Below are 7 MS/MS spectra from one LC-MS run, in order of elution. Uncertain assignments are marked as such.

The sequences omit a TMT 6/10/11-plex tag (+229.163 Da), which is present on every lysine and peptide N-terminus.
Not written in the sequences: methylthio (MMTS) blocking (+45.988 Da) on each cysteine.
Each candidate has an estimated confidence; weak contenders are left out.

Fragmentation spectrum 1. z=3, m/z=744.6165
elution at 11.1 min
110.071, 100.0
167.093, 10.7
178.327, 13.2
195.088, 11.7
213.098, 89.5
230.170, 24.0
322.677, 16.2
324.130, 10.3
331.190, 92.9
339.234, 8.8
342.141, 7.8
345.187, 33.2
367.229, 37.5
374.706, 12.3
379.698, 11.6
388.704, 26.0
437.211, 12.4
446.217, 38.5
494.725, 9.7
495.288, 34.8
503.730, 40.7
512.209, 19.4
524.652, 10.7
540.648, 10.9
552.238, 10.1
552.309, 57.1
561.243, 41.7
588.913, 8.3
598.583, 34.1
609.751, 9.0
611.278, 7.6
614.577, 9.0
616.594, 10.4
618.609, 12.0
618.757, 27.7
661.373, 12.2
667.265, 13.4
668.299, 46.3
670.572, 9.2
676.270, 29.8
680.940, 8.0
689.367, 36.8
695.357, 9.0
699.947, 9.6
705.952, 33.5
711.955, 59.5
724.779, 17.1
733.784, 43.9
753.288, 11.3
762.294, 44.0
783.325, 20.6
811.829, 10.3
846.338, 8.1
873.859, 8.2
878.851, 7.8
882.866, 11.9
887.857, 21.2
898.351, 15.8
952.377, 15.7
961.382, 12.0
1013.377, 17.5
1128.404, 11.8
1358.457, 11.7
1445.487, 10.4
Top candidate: HQGHSDDDDDDGVS(+79.97)TEHG (favoured, 75%); alternatively HQGHSDDDDDDGVST(+79.97)EHG (outside chance, 25%)
Labelled peaks, taking the likeliest candidate:
110.071, 100.0 = H immonium
167.093, 10.7 = ?
178.327, 13.2 = ?
195.088, 11.7 = y2-H2O
213.098, 89.5 = y2
230.170, 24.0 = cleaved tag
322.677, 16.2 = ?
324.130, 10.3 = y3-H2O
331.190, 92.9 = ?
339.234, 8.8 = a1
342.141, 7.8 = y3
345.187, 33.2 = b4^2+
367.229, 37.5 = b1
374.706, 12.3 = ?
379.698, 11.6 = b5-H2O^2+
388.704, 26.0 = b5^2+
437.211, 12.4 = b6-H2O^2+
446.217, 38.5 = b6^2+
494.725, 9.7 = b7-H2O^2+
495.288, 34.8 = b2
503.730, 40.7 = b7^2+
512.209, 19.4 = y5-H3PO4
524.652, 10.7 = ?
540.648, 10.9 = ?
552.238, 10.1 = b8-H2O^2+
552.309, 57.1 = b3
561.243, 41.7 = b8^2+
588.913, 8.3 = ?
598.583, 34.1 = ?
609.751, 9.0 = b9-H2O^2+
611.278, 7.6 = y6-H3PO4
614.577, 9.0 = ?
616.594, 10.4 = ?
618.609, 12.0 = ?
618.757, 27.7 = b9^2+
661.373, 12.2 = a4
667.265, 13.4 = b10-H2O^2+
668.299, 46.3 = y7-H3PO4
670.572, 9.2 = ?
676.270, 29.8 = b10^2+
680.940, 8.0 = ?
689.367, 36.8 = b4
695.357, 9.0 = ?
699.947, 9.6 = ?
705.952, 33.5 = ?
711.955, 59.5 = parent-H3PO4^3+
724.779, 17.1 = b11-H2O^2+
733.784, 43.9 = b11^2+
753.288, 11.3 = b12-H2O^2+
762.294, 44.0 = b12^2+
783.325, 20.6 = y8-H3PO4
811.829, 10.3 = b13^2+
846.338, 8.1 = b14-H3PO4^2+
873.859, 8.2 = ?
878.851, 7.8 = ?
882.866, 11.9 = ?
887.857, 21.2 = ?
898.351, 15.8 = y9-H3PO4
952.377, 15.7 = ?
961.382, 12.0 = b16-H3PO4^2+
1013.377, 17.5 = y10-H3PO4
1128.404, 11.8 = y11-H3PO4
1358.457, 11.7 = y13-H3PO4
1445.487, 10.4 = y14-H3PO4

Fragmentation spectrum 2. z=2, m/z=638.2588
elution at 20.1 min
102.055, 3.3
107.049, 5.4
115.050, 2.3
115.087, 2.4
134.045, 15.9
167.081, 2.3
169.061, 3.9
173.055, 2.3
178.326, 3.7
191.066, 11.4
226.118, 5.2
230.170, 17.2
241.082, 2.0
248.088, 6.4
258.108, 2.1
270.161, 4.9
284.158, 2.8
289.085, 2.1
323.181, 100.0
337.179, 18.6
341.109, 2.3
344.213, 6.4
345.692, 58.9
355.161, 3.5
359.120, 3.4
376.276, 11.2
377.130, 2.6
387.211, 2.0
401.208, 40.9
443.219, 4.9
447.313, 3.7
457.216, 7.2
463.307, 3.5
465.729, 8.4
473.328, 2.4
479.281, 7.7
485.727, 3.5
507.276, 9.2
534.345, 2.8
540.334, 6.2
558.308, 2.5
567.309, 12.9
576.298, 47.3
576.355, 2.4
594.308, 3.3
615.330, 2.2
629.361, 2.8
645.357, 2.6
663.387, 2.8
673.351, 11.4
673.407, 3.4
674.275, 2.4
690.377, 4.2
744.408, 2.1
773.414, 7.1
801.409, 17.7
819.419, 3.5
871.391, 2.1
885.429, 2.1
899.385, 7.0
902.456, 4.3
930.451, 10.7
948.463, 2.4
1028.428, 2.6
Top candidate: GGYS(+79.97)PQEGGD (secure, 99%)
Labelled peaks:
102.055, 3.3 = E immonium
107.049, 5.4 = ?
115.050, 2.3 = ?
115.087, 2.4 = ?
134.045, 15.9 = y1
167.081, 2.3 = ?
169.061, 3.9 = ?
173.055, 2.3 = y2-H2O
178.326, 3.7 = ?
191.066, 11.4 = y2
226.118, 5.2 = ?
230.170, 17.2 = cleaved tag
241.082, 2.0 = ?
248.088, 6.4 = y3
258.108, 2.1 = ?
270.161, 4.9 = ?
284.158, 2.8 = ?
289.085, 2.1 = ?
323.181, 100.0 = ?
337.179, 18.6 = ?
341.109, 2.3 = ?
344.213, 6.4 = b2
345.692, 58.9 = ?
355.161, 3.5 = int. PQE
359.120, 3.4 = y4-H2O
376.276, 11.2 = ?
377.130, 2.6 = y4
387.211, 2.0 = ?
401.208, 40.9 = ?
443.219, 4.9 = ?
447.313, 3.7 = ?
457.216, 7.2 = ?
463.307, 3.5 = ?
465.729, 8.4 = ?
473.328, 2.4 = ?
479.281, 7.7 = a3
485.727, 3.5 = ?
507.276, 9.2 = b3
534.345, 2.8 = ?
540.334, 6.2 = ?
558.308, 2.5 = ?
567.309, 12.9 = ?
576.298, 47.3 = b4-H3PO4
576.355, 2.4 = ?
594.308, 3.3 = ?
615.330, 2.2 = ?
629.361, 2.8 = ?
645.357, 2.6 = ?
663.387, 2.8 = ?
673.351, 11.4 = b5-H3PO4
673.407, 3.4 = ?
674.275, 2.4 = b4
690.377, 4.2 = ?
744.408, 2.1 = ?
773.414, 7.1 = ?
801.409, 17.7 = b6-H3PO4
819.419, 3.5 = ?
871.391, 2.1 = a6
885.429, 2.1 = ?
899.385, 7.0 = b6
902.456, 4.3 = ?
930.451, 10.7 = b7-H3PO4
948.463, 2.4 = ?
1028.428, 2.6 = b7

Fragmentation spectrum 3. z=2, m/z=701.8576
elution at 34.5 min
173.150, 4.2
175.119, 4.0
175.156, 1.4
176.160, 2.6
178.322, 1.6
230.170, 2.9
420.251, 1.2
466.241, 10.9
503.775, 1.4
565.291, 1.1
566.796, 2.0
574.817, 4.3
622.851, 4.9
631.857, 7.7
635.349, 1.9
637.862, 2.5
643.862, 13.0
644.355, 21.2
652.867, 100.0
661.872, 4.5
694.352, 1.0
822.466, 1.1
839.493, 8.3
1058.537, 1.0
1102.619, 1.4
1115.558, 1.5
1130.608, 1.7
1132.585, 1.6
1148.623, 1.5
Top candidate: S(+79.97)GVRLDGYAR (favoured, 75%); alternatively something unlisted (outside chance, 25%)
Labelled peaks:
173.150, 4.2 = ?
175.119, 4.0 = y1
175.156, 1.4 = ?
176.160, 2.6 = ?
178.322, 1.6 = ?
230.170, 2.9 = cleaved tag
420.251, 1.2 = b6-H3PO4^2+
466.241, 10.9 = y4
503.775, 1.4 = y9^2+
565.291, 1.1 = ?
566.796, 2.0 = ?
574.817, 4.3 = ?
622.851, 4.9 = ?
631.857, 7.7 = ?
635.349, 1.9 = ?
637.862, 2.5 = ?
643.862, 13.0 = ?
644.355, 21.2 = ?
652.867, 100.0 = parent-H3PO4^2+
661.872, 4.5 = ?
694.352, 1.0 = y6
822.466, 1.1 = ?
839.493, 8.3 = b6-H3PO4
1058.537, 1.0 = ?
1102.619, 1.4 = ?
1115.558, 1.5 = ?
1130.608, 1.7 = b9-H3PO4
1132.585, 1.6 = ?
1148.623, 1.5 = ?

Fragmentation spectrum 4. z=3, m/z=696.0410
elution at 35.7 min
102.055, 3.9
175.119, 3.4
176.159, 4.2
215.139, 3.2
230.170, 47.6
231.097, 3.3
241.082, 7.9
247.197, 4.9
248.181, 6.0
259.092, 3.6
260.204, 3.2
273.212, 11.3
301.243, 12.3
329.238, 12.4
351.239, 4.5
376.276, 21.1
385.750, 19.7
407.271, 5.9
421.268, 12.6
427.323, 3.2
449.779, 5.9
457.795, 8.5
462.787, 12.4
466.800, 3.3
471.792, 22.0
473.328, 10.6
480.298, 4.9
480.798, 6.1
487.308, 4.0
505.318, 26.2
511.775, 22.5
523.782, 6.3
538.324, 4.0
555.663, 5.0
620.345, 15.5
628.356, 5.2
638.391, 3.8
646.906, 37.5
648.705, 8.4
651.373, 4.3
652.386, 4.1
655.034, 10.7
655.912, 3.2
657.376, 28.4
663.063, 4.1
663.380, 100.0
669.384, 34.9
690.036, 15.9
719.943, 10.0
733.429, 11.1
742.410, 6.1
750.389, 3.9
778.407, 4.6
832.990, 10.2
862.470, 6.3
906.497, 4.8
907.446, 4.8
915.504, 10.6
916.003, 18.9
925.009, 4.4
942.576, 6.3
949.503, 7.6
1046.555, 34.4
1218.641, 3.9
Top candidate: KNSATPS(+79.97)ELN(+0.98)EK (favoured, 65%); alternatively something unlisted (outside chance, 35%)
Labelled peaks:
102.055, 3.9 = E immonium
175.119, 3.4 = ?
176.159, 4.2 = ?
215.139, 3.2 = ?
230.170, 47.6 = cleaved tag
231.097, 3.3 = ?
241.082, 7.9 = ?
247.197, 4.9 = ?
248.181, 6.0 = ?
259.092, 3.6 = ?
260.204, 3.2 = ?
273.212, 11.3 = ?
301.243, 12.3 = ?
329.238, 12.4 = ?
351.239, 4.5 = b2^2+
376.276, 21.1 = y1
385.750, 19.7 = b3-H2O^2+
407.271, 5.9 = ?
421.268, 12.6 = b4-H2O^2+
427.323, 3.2 = ?
449.779, 5.9 = ?
457.795, 8.5 = ?
462.787, 12.4 = ?
466.800, 3.3 = ?
471.792, 22.0 = b5-H2O^2+
473.328, 10.6 = ?
480.298, 4.9 = ?
480.798, 6.1 = b5^2+
487.308, 4.0 = y2-H2O
505.318, 26.2 = y2
511.775, 22.5 = ?
523.782, 6.3 = ?
538.324, 4.0 = ?
555.663, 5.0 = ?
620.345, 15.5 = y3
628.356, 5.2 = b8-H3PO4^2+
638.391, 3.8 = ?
646.906, 37.5 = ?
648.705, 8.4 = ?
651.373, 4.3 = ?
652.386, 4.1 = ?
655.034, 10.7 = ?
655.912, 3.2 = ?
657.376, 28.4 = ?
663.063, 4.1 = ?
663.380, 100.0 = parent-H3PO4^3+
669.384, 34.9 = ?
690.036, 15.9 = parent-H2O^3+
719.943, 10.0 = ?
733.429, 11.1 = y4
742.410, 6.1 = b10-H3PO4^2+
750.389, 3.9 = ?
778.407, 4.6 = ?
832.990, 10.2 = ?
862.470, 6.3 = y5
906.497, 4.8 = ?
907.446, 4.8 = ?
915.504, 10.6 = ?
916.003, 18.9 = ?
925.009, 4.4 = ?
942.576, 6.3 = b5-H2O
949.503, 7.6 = ?
1046.555, 34.4 = ?
1218.641, 3.9 = ?

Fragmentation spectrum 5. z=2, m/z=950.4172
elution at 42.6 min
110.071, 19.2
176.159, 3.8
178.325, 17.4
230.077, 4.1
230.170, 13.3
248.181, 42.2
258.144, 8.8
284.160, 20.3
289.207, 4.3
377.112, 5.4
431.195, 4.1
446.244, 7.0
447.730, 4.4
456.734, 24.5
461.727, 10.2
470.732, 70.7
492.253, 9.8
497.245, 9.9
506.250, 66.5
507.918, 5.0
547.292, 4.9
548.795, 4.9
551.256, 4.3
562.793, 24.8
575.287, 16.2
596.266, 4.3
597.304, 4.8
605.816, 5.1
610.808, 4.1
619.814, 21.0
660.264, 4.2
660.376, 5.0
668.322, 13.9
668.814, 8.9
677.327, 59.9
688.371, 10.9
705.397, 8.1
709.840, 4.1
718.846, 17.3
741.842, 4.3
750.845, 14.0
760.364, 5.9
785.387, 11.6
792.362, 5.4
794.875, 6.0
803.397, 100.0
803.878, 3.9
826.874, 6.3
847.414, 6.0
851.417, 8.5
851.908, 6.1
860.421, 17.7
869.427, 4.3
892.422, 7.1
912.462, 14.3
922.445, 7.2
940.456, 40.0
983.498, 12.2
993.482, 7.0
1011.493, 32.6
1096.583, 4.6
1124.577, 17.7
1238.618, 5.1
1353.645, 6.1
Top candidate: SEELDHALNDM(+15.99)T(+79.97)SI (favoured, 80%); alternatively SEELDHALNDM(+15.99)TS(+79.97)I (outside chance, 20%)
Labelled peaks, taking the likeliest candidate:
110.071, 19.2 = H immonium
176.159, 3.8 = ?
178.325, 17.4 = ?
230.077, 4.1 = int. ND
230.170, 13.3 = cleaved tag
248.181, 42.2 = ?
258.144, 8.8 = ?
284.160, 20.3 = ?
289.207, 4.3 = a1
377.112, 5.4 = int. NDM(+15.99)
431.195, 4.1 = ?
446.244, 7.0 = b2
447.730, 4.4 = ?
456.734, 24.5 = ?
461.727, 10.2 = ?
470.732, 70.7 = ?
492.253, 9.8 = ?
497.245, 9.9 = b7-H2O^2+
506.250, 66.5 = b7^2+
507.918, 5.0 = ?
547.292, 4.9 = a3
548.795, 4.9 = ?
551.256, 4.3 = ?
562.793, 24.8 = b8^2+
575.287, 16.2 = b3
596.266, 4.3 = ?
597.304, 4.8 = ?
605.816, 5.1 = ?
610.808, 4.1 = b9-H2O^2+
619.814, 21.0 = b9^2+
660.264, 4.2 = ?
660.376, 5.0 = a4
668.322, 13.9 = b10-H2O^2+
668.814, 8.9 = b10-NH3^2+
677.327, 59.9 = b10^2+
688.371, 10.9 = b4
705.397, 8.1 = ?
709.840, 4.1 = ?
718.846, 17.3 = ?
741.842, 4.3 = b11-H2O^2+
750.845, 14.0 = b11^2+
760.364, 5.9 = ?
785.387, 11.6 = b5-H2O
792.362, 5.4 = b12-H3PO4^2+
794.875, 6.0 = ?
803.397, 100.0 = b5
803.878, 3.9 = ?
826.874, 6.3 = ?
847.414, 6.0 = ?
851.417, 8.5 = ?
851.908, 6.1 = ?
860.421, 17.7 = ?
869.427, 4.3 = ?
892.422, 7.1 = ?
912.462, 14.3 = a6
922.445, 7.2 = b6-H2O
940.456, 40.0 = b6
983.498, 12.2 = a7
993.482, 7.0 = b7-H2O
1011.493, 32.6 = b7
1096.583, 4.6 = a8
1124.577, 17.7 = b8
1238.618, 5.1 = b9
1353.645, 6.1 = b10

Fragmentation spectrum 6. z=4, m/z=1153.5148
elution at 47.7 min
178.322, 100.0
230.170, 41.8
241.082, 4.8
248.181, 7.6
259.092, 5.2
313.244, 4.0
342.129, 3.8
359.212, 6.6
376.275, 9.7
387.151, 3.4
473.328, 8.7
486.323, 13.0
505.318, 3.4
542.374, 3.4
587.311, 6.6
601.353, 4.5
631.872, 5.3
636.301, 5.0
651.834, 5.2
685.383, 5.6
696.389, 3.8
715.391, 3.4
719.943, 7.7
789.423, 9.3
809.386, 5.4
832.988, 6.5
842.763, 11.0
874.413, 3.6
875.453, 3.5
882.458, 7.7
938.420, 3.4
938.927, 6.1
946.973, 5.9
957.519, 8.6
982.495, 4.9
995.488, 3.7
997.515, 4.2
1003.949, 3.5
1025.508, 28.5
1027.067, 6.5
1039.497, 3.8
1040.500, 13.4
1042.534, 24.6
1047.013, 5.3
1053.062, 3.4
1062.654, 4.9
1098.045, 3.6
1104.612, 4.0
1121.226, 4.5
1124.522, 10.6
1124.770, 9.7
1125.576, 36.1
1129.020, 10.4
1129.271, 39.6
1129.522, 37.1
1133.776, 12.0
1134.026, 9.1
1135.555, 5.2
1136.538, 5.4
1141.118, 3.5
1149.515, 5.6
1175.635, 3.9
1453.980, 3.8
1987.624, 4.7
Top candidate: EGS(+79.97)SEKDEGEQ(+0.98)EEEEGETEAEGEGEEAEAKEEK (favoured, 75%); alternatively EGS(+79.97)SEKDEGEQEEEEGETEAEGEGEEAEAKEEK picked at isotope +1 (outside chance, 10%); alternatively EGSS(+79.97)EKDEGEQEEEEGETEAEGEGEEAEAKEEK picked at isotope +1 (outside chance, 5%)
Labelled peaks, taking the likeliest candidate:
178.322, 100.0 = ?
230.170, 41.8 = cleaved tag
241.082, 4.8 = ?
248.181, 7.6 = ?
259.092, 5.2 = ?
313.244, 4.0 = ?
342.129, 3.8 = ?
359.212, 6.6 = b1
376.275, 9.7 = y1
387.151, 3.4 = ?
473.328, 8.7 = ?
486.323, 13.0 = ?
505.318, 3.4 = y2
542.374, 3.4 = ?
587.311, 6.6 = b7-H3PO4^2+
601.353, 4.5 = ?
631.872, 5.3 = y7^2+
636.301, 5.0 = b7^2+
651.834, 5.2 = b8-H3PO4^2+
685.383, 5.6 = ?
696.389, 3.8 = y8^2+
715.391, 3.4 = ?
719.943, 7.7 = ?
789.423, 9.3 = y10^2+
809.386, 5.4 = b11-H3PO4^2+
832.988, 6.5 = ?
842.763, 11.0 = ?
874.413, 3.6 = ?
875.453, 3.5 = ?
882.458, 7.7 = y12^2+
938.420, 3.4 = b13-H3PO4^2+
938.927, 6.1 = b13-H3PO4^2+ iso1
946.973, 5.9 = y13^2+
957.519, 8.6 = ?
982.495, 4.9 = y14^2+
995.488, 3.7 = ?
997.515, 4.2 = ?
1003.949, 3.5 = ?
1025.508, 28.5 = ?
1027.067, 6.5 = ?
1039.497, 3.8 = ?
1040.500, 13.4 = ?
1042.534, 24.6 = ?
1047.013, 5.3 = y15^2+
1053.062, 3.4 = ?
1062.654, 4.9 = y5
1098.045, 3.6 = ?
1104.612, 4.0 = ?
1121.226, 4.5 = ?
1124.522, 10.6 = ?
1124.770, 9.7 = ?
1125.576, 36.1 = ?
1129.020, 10.4 = parent-H3PO4^4+
1129.271, 39.6 = parent-H3PO4^4+ iso1
1129.522, 37.1 = parent-H3PO4^4+ iso2
1133.776, 12.0 = ?
1134.026, 9.1 = ?
1135.555, 5.2 = ?
1136.538, 5.4 = ?
1141.118, 3.5 = ?
1149.515, 5.6 = ?
1175.635, 3.9 = ?
1453.980, 3.8 = ?
1987.624, 4.7 = ?

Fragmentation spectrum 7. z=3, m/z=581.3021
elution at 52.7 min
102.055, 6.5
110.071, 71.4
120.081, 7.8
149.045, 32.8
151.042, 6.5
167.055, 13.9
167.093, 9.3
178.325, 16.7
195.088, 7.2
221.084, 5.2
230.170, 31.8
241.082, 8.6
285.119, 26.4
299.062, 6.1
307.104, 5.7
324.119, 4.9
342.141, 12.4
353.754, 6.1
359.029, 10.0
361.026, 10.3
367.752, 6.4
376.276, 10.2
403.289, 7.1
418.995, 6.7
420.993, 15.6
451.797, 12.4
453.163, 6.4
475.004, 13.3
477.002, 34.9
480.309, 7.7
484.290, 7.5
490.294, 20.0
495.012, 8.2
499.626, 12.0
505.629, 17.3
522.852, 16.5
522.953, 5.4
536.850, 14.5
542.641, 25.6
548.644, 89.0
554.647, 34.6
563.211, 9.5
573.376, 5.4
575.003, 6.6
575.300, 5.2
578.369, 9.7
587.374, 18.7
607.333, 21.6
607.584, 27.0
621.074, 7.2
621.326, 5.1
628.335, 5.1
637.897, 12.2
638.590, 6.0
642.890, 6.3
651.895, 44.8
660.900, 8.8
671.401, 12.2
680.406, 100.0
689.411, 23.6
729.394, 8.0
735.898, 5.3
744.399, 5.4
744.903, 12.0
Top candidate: FKVS(+79.97)GLTEGHE (outside chance, 30%); alternatively something unlisted (favoured, 70%)
Labelled peaks:
102.055, 6.5 = E immonium
110.071, 71.4 = H immonium
120.081, 7.8 = F immonium
149.045, 32.8 = ?
151.042, 6.5 = ?
167.055, 13.9 = ?
167.093, 9.3 = int. GH-CO
178.325, 16.7 = ?
195.088, 7.2 = int. GH
221.084, 5.2 = ?
230.170, 31.8 = cleaved tag
241.082, 8.6 = ?
285.119, 26.4 = y2
299.062, 6.1 = ?
307.104, 5.7 = ?
324.119, 4.9 = ?
342.141, 12.4 = y3
353.754, 6.1 = ?
359.029, 10.0 = ?
361.026, 10.3 = ?
367.752, 6.4 = b2^2+
376.276, 10.2 = ?
403.289, 7.1 = ?
418.995, 6.7 = ?
420.993, 15.6 = ?
451.797, 12.4 = b4-H3PO4^2+
453.163, 6.4 = ?
475.004, 13.3 = ?
477.002, 34.9 = ?
480.309, 7.7 = b5-H3PO4^2+
484.290, 7.5 = ?
490.294, 20.0 = ?
495.012, 8.2 = ?
499.626, 12.0 = ?
505.629, 17.3 = ?
522.852, 16.5 = ?
522.953, 5.4 = ?
536.850, 14.5 = b6-H3PO4^2+
542.641, 25.6 = ?
548.644, 89.0 = parent-H3PO4^3+
554.647, 34.6 = ?
563.211, 9.5 = ?
573.376, 5.4 = ?
575.003, 6.6 = ?
575.300, 5.2 = parent-H2O^3+
578.369, 9.7 = ?
587.374, 18.7 = b7-H3PO4^2+
607.333, 21.6 = ?
607.584, 27.0 = ?
621.074, 7.2 = ?
621.326, 5.1 = ?
628.335, 5.1 = ?
637.897, 12.2 = ?
638.590, 6.0 = ?
642.890, 6.3 = ?
651.895, 44.8 = b8-H3PO4^2+
660.900, 8.8 = ?
671.401, 12.2 = ?
680.406, 100.0 = b9-H3PO4^2+
689.411, 23.6 = ?
729.394, 8.0 = b9^2+
735.898, 5.3 = ?
744.399, 5.4 = ?
744.903, 12.0 = ?

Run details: Species: Mus musculus. The study asks how the natural compound Corylin delays aging in mice, using proteome, phosphoproteome and lysine acetylome profiling of quadriceps, kidney and liver from male and female mice. Young, aged, and aged Corylin-treated mice are compared, with samples multiplexed by TMT 10-plex labeling alongside a pooled reference channel. These runs are the phosphoproteome part. Sample details: strain: C57BL/6J; material: quadriceps muscle; extract: TiO2 phosphopeptide enrichment (acetyl-lysine flow-through); sex: male; mixed groups: young, aged, aged + Corylin, pooled reference. Proteins were subjected to digestion with trypsin. Instrument: Orbitrap Fusion Lumos.